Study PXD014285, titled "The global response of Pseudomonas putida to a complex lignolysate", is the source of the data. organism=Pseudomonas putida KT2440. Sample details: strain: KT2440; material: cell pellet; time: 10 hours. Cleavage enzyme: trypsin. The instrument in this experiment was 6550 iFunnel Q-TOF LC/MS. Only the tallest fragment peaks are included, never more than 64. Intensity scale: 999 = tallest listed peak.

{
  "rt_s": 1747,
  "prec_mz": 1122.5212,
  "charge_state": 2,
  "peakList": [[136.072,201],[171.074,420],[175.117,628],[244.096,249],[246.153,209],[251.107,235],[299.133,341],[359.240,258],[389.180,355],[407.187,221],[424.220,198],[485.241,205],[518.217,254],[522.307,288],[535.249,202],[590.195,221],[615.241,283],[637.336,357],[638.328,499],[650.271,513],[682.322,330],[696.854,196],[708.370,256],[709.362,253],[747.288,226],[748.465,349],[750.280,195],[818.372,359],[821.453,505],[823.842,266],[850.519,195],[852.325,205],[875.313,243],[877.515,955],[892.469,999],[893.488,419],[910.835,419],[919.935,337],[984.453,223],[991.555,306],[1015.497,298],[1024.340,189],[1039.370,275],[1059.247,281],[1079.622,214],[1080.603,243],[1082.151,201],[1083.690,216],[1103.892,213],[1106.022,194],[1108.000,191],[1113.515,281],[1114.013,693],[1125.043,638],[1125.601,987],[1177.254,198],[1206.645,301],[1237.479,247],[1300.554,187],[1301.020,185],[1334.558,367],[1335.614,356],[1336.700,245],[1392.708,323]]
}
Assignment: FASTQDDSGEQSVALADYLAR (confidence 99%)
Modified residues: none
Chemical formula: C95H146N26O37
Calculated mass: 2243.0342 Da
Backbone bonds with an ion: 13 of 20
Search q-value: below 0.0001
Order taken from the database: F1-T4, D7-S8, G9-E10, Q11-S12, V13-A14
Peak annotations:
  175.117 y(1)
  246.153 y(2)
  359.240 y(3)
  522.307 y(4)
  637.336 y(5)
  708.370 y(6)
  821.453 y(7)
  991.555 y(9)
  1206.645 y(11)
  1392.708 y(13)
  696.854 y(13)^2
  407.187 b(4)
  535.249 b(5)
  650.271 b(6)
  852.325 b(8)
  389.180 b(4)-H2O
  518.217 b(5)-NH3
  747.288 b(7)-H2O
  1334.558 b(13)-H2O
  1113.515 parent-H2O^2
  1114.013 parent-NH3^2